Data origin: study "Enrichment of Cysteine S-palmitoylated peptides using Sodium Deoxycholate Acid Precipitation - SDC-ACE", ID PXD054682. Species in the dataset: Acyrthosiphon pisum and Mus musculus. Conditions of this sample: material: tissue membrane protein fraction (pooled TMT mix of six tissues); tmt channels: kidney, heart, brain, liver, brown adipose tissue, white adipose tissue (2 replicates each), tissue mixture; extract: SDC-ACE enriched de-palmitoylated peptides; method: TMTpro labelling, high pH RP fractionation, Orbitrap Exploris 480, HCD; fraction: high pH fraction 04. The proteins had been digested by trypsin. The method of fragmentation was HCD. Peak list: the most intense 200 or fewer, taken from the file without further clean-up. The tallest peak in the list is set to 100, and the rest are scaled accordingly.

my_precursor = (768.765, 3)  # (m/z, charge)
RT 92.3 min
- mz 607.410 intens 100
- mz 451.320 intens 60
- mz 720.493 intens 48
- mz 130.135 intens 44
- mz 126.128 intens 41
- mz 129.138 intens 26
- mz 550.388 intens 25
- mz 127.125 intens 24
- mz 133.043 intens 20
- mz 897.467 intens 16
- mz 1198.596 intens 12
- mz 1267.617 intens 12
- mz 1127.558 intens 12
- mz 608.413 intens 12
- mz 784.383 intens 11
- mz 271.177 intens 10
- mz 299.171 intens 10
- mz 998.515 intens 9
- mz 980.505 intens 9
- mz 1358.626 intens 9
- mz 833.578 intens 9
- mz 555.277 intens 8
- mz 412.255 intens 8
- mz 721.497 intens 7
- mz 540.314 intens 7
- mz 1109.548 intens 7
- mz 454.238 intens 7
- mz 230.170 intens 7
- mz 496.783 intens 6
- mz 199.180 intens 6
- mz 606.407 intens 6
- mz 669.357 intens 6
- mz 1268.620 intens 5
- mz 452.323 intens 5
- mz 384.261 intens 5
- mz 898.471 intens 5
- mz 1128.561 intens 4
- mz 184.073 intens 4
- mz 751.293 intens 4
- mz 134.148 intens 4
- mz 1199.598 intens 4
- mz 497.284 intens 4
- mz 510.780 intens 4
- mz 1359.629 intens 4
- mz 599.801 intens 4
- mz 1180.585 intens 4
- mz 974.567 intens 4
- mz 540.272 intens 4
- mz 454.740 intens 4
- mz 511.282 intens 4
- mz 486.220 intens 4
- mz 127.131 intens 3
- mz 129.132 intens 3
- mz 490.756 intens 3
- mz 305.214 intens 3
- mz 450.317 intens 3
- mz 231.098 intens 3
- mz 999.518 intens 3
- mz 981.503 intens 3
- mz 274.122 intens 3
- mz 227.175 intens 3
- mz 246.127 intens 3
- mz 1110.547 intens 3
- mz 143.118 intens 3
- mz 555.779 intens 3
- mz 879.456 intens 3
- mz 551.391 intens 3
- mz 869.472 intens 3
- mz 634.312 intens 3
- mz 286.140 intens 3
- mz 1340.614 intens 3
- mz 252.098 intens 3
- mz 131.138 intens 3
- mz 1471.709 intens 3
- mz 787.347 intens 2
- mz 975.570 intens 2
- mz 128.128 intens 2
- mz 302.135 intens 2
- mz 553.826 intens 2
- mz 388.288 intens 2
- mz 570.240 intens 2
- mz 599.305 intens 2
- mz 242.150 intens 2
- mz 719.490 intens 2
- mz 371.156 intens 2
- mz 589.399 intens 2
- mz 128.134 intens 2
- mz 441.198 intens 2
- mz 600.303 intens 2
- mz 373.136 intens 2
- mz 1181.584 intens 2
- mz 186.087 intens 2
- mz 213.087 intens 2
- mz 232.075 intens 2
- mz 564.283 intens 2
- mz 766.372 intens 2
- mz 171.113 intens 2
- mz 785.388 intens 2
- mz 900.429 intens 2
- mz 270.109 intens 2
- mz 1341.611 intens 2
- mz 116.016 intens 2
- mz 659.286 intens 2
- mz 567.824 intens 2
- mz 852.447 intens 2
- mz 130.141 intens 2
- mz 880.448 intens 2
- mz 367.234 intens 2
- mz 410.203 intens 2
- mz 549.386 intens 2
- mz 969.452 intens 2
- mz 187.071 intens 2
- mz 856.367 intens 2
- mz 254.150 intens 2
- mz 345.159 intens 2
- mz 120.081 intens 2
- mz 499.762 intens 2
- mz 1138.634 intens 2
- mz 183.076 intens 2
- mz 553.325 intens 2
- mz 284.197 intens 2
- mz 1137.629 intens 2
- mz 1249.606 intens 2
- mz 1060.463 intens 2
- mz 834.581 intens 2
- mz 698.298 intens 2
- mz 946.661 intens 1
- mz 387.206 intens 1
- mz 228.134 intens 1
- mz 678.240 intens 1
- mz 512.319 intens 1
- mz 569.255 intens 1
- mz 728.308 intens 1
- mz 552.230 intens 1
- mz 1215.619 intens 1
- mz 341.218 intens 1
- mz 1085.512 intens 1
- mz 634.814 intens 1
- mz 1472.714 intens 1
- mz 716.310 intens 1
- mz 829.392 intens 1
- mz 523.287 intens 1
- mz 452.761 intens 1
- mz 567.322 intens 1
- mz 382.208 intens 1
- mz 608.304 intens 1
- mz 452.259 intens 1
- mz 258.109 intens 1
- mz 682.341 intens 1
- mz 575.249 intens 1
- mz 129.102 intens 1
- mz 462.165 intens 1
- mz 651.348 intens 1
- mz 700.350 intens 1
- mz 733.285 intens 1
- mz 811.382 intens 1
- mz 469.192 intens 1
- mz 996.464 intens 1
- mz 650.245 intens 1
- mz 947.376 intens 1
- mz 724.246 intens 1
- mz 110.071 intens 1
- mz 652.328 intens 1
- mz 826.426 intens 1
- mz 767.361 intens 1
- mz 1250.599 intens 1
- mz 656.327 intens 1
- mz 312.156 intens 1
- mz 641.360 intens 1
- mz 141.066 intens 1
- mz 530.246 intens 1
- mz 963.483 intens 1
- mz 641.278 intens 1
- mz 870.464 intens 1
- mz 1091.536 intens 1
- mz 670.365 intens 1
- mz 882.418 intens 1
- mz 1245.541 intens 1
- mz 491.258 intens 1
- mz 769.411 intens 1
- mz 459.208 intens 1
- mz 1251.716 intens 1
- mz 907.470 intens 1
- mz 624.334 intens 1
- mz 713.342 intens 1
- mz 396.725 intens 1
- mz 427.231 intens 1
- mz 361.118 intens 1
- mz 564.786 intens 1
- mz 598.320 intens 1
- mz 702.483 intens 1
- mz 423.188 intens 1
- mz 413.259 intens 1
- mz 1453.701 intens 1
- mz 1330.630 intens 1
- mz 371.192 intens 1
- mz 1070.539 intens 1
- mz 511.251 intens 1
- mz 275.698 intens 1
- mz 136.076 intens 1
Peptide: AGGILQEDITEAC[Carbamidomethyl]LILGVK[TMTpro]
Chance of being right: 99%
Elemental formula: C95[13C]7H175N23[15N]2O32S
Monoisotopic mass: 2303.2731 Da
Matched intensity: 76%
Bond coverage: 16 of 18
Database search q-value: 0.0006
Protein match: Alpha-aminoadipic semialdehyde synthase, mitochondrial (Aass, Q99K67)
Taxon: Mus musculus
Order not shown by the fragments: A1-G3
Matched peaks: 126.128 tag reporter, 127.125 tag reporter, 127.131 tag reporter, 128.128 tag reporter, 128.134 tag reporter, 129.132 tag reporter, 129.138 tag reporter, 130.135 tag reporter, 130.141 tag reporter, 131.138 tag reporter, 133.043 immonium C(cam), 134.148 tag reporter, 143.118 internal-GI-CO, 171.113 internal-GI, 186.087 b(3)+, 199.180 internal-IL-CO, 213.087 internal-TE-H2O, 227.175 internal-IL, 228.134 internal-GGI, 231.098 internal-TE, 232.075 internal-AC[Carbamidomethyl], 242.150 internal-LQ, 246.127 internal-C[Carbamidomethyl]L-CO, 258.109 internal-QE, 271.177 a(4)+, 274.122 internal-C[Carbamidomethyl]L, 275.698 y(2)++, 284.197 internal-GIL, 299.171 b(4)+, 302.135 internal-TEA, 305.214 tag ion, 341.218 internal-GGIL, 345.159 internal-AC[Carbamidomethyl]L, 361.118 internal-EAC[Carbamidomethyl], 371.192 internal-LQE, 373.136 internal-QED, 384.261 a(5)+, 387.206 internal-C[Carbamidomethyl]LI, 412.255 b(5)+, 413.259 b(5)+ isotope, 451.320 y(1)+, 452.323 y(1)+ isotope, 459.208 internal-EDIT, 462.165 internal-TEAC[Carbamidomethyl], 486.220 internal-LQED, 512.319 a(6)+, 523.287 b(6)-NH3+, 540.314 b(6)+, 550.388 y(2)+, 551.391 y(2)+ isotope, 589.399 y(3)-H2O+, 607.410 y(3)+, 608.413 y(3)+ isotope, 641.360 a(7)+, 651.348 b(7)-H2O+, 652.328 b(7)-NH3+, 669.357 b(7)+, 670.365 b(7)+ isotope, 702.483 y(4)-H2O+, 720.493 y(4)+, 721.497 y(4)+ isotope, 766.372 b(8)-H2O+, 784.383 b(8)+, 785.388 b(8)+ isotope, 833.578 y(5)+, 834.581 y(5)+ isotope, 869.472 a(9)+, 879.456 b(9)-H2O+, 880.448 b(9)-NH3+, 897.467 b(9)+, 898.471 b(9)+ isotope, 946.661 y(6)+, 980.505 b(10)-H2O+, 981.503 b(10)-H2O+ isotope, 998.515 b(10)+, 999.518 b(10)+ isotope, 1109.548 b(11)-H2O+, 1110.547 b(11)-H2O+ isotope, 1127.558 b(11)+, 1128.561 b(11)+ isotope, 1180.585 b(12)-H2O+, 1181.584 b(12)-H2O+ isotope, 1198.596 b(12)+, 1199.598 b(12)+ isotope, 1330.630 a(13)+, 1340.614 b(13)-H2O+, 1341.611 b(13)-H2O+ isotope, 1358.626 b(13)+, 1359.629 b(13)+ isotope, 1453.701 b(14)-H2O+, 1471.709 b(14)+, 1472.714 b(14)+ isotope